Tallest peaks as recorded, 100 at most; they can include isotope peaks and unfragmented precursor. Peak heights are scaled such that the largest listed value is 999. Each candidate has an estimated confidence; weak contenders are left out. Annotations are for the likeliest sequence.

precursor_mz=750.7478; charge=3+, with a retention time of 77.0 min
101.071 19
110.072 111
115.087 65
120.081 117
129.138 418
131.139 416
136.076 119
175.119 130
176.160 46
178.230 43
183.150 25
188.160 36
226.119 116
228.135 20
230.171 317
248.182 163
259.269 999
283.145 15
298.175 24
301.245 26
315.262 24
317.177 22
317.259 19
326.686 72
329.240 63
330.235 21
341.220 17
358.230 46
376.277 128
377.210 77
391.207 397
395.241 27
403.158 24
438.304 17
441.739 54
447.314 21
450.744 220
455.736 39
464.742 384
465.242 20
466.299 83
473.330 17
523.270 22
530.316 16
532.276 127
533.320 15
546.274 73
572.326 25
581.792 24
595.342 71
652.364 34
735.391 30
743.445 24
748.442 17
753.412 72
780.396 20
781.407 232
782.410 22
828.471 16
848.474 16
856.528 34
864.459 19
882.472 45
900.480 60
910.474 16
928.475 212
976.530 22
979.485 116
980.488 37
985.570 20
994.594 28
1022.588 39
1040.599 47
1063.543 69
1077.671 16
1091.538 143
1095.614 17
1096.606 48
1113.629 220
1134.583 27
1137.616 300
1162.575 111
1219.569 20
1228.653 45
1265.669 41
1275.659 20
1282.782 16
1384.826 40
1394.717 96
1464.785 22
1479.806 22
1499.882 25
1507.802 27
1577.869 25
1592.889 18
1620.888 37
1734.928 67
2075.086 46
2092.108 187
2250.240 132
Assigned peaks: 175.119 is y1, 743.445 is y6, 856.528 is y7, 985.570 is y8, 1113.629 is y9, 1228.653 is y10, 358.230 is b1, 1022.588 is b4, 1137.616 is b5, 1265.669 is b6, 1394.717 is b7, 1507.802 is b8, 1620.888 is b9, 1734.928 is b10, 1095.614 is y9-H2O, 1096.606 is y9-NH3, 330.235 is a1, 994.594 is a4, 1479.806 is a8, 1592.889 is a9, 2250.240 is precursor, 101.071 is imm Q, 120.081 is imm F, 230.171 is cleaved tag, 129.138 is reporter ion, 131.139 is reporter ion
Match: (+229.16)-QFC(+57.02)K(+229.16)DQELLNILDR (99%)
Formula: C93[13C]8H166N24[15N]2O29S
Calculated mass: 2249.2244 Da
Mass error: -1.2 ppm
Bond coverage: 9 of 13
Source protein: Spore coat protein F-like protein YhcQ (yhcQ, P54601)
Protein positions: 51-64
Measured neutral mass: 2249.222 Da

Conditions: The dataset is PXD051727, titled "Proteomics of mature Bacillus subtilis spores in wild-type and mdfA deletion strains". Species sampled: Bacillus subtilis PY79. Sample details: strain: PY79; material: mature spores; extract: high pH reversed-phase peptide fraction; fraction: 5. Protease for the digest: trypsin. The instrument in this experiment was Orbitrap Fusion.